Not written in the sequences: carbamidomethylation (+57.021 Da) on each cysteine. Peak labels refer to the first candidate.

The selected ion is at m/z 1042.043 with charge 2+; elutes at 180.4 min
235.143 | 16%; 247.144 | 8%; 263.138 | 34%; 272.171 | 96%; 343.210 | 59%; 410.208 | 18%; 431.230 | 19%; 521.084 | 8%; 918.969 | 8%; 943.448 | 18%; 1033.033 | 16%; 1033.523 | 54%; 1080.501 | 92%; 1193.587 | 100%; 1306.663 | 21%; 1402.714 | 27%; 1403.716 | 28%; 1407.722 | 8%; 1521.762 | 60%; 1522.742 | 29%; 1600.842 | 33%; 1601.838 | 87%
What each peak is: {"343.210": "y3 +PAR", "943.448": "y8", "1080.501": "y9 +H", "1193.587": "y10 +L", "1306.663": "y11 +I", "1407.722": "y12 +T", "1521.762": "y13 +N", "918.969": "y16 2+ +TTI", "247.144": "b2 +VF", "431.230": "b4-H2O", "1033.033": "parent-H2O 2+", "1033.523": "parent-NH3 2+"}
Match: VFTTINTILHDNELEPAR (0.80); or VFTTLNTILHDNELEPAR (0.10)
I/L variants: identical fragment masses.
Precursor neutral mass: 2082.071 Da

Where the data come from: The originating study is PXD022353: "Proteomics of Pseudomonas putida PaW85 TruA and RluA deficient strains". Species sampled: Pseudomonas putida KT2440. The sample: strain: PaW85 (KT2440 isogenic); material: whole cells; genotype: truA deletion; medium: M9 glucose + casamino acids; time: mid-log phase. Protein digestion was performed with trypsin. The instrument was LTQ Orbitrap XL.